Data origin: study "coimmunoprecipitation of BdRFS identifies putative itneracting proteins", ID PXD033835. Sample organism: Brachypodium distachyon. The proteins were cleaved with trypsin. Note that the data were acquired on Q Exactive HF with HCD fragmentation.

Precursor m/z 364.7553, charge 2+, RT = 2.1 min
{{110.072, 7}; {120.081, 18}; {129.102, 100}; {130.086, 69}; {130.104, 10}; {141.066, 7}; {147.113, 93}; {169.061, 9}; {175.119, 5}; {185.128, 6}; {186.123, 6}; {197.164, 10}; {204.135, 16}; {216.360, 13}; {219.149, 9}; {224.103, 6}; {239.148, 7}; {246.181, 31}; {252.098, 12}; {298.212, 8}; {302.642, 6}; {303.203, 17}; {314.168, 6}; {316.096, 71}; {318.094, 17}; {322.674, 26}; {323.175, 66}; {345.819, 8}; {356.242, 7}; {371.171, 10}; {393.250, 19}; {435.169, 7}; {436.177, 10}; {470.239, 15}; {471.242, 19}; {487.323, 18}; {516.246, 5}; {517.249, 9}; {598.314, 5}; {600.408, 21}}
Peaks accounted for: y1-18 (129.102), y1-17 (130.086), y1-18 iso1 (130.104), y1 (147.113), y2-18 (186.123), y2 (204.135), int LAI (298.212), y3 (303.203), precursor-17^2+ (356.242), y5 (487.323), y6 (600.408)
First choice: KLAIVGK (prob. 0.99)
PTMs: none | Elemental formula: C34H65N9O8 | Theoretical neutral mass: 727.4956 Da | Precursor mass error: +0.6 ppm | Cleavages seen: 5 of 6 | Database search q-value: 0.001 | Neutral mass: 727.496 Da | Residues whose order the peaks leave open: A3-I4